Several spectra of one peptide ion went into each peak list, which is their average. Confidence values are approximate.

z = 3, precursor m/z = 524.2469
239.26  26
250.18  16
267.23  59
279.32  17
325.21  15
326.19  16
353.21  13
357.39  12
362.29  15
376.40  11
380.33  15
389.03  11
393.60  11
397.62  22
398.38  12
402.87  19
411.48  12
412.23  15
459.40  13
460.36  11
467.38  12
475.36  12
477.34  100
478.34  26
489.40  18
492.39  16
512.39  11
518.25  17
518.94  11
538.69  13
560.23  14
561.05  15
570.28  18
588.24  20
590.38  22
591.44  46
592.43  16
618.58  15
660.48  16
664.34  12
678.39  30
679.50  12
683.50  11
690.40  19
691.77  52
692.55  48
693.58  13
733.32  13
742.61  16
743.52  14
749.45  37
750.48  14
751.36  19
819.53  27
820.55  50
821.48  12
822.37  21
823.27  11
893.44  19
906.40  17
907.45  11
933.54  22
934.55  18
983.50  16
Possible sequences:
1. STM[Oxidation]DHYAASNPL[Label:13C(6)]NK: confident
PTMs: oxidation on M3 and a heavy SILAC label on L12
Calculated monoisotopic mass: 1569.7189 Da
Share of listed intensity explained: 52%
Bond coverage: 11 of 13
From protein: Cytochrome bd-I ubiquinol oxidase subunit 2 (cydB, P0ABK2)
Location: 233-246
Stretches of unproven order: L12-K14
Peaks accounted for:
  239.26 y4++
  362.29 y3-H2O+
  376.40 b6++
  380.33 y3+
  459.40 y4-H2O+
  477.34 y4+
  478.34 y4+ iso1
  492.39 y9++
  561.05 y10++
  570.28 b5-H2O+
  588.24 b5+
  591.44 y5+
  592.43 y5+ iso1
  618.58 y11++
  678.39 y6+
  679.50 y6+ iso1
  691.77 y12++
  733.32 b6-H2O+
  742.61 y13++
  749.45 y7+
  750.48 y7+ iso1
  751.36 b6+
  820.55 y8+
  821.48 y8+ iso1
  822.37 b7+
  823.27 b7+ iso1
  893.44 b8+
  983.50 y9+

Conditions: The material is from Escherichia coli. MS2 fragmentation method: HCD. MS2 resolution: low (0.5 m/z tolerance).